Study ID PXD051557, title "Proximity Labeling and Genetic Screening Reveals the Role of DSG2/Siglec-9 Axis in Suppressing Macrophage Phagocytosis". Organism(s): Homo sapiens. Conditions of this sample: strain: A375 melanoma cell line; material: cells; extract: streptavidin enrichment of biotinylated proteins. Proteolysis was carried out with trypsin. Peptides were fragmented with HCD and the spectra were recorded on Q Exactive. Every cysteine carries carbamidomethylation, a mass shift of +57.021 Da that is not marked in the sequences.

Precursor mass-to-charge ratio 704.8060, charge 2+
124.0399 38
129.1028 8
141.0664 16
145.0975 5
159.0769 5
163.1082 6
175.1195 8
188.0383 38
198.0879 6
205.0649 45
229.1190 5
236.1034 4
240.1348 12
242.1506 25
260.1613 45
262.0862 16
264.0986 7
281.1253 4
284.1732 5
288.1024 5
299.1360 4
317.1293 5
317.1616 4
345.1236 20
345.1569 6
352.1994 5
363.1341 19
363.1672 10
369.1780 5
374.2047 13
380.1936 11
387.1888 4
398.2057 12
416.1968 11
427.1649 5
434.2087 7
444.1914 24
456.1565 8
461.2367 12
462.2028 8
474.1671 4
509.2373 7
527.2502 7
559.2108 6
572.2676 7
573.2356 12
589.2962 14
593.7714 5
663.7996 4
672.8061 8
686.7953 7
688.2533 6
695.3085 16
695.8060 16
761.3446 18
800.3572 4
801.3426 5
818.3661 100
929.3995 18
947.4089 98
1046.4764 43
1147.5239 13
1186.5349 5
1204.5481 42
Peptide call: GM(ox)GTVEGGDQSNP(ox)K [75%]
Neutral mass: 1407.597 Da
Annotation: 129.1028 (y1-H2O), 141.0664 (b2-CH4SO), 159.0769 (internal GT), 198.0879 (b3-CH4SO), 205.0649 (b2), 229.1190 (internal VE), 242.1506 (y2-H2O), 260.1613 (y2), 262.0862 (b3), 299.1360 (b4-CH4SO), 345.1236 (b4-H2O), 363.1341 (b4), 374.2047 (y3), 387.1888 (internal GTVE), 398.2057 (b5-CH4SO), 434.2087 (a5), 444.1914 (b5-H2O), 461.2367 (y4), 462.2028 (b5), 527.2502 (b6-CH4SO), 572.2676 (y5-NH3), 573.2356 (b6-H2O), 589.2962 (y5), 593.7714 (y12-H2O^2), 672.8061 (prec-CH4SO^2), 695.8060 (prec-H2O^2), 761.3446 (y7), 800.3572 (y8-H2O), 801.3426 (y8-NH3), 818.3661 (y8), 929.3995 (y9-H2O), 947.4089 (y9), 1046.4764 (y10), 1147.5239 (y11), 1186.5349 (y12-H2O), 1204.5481 (y12)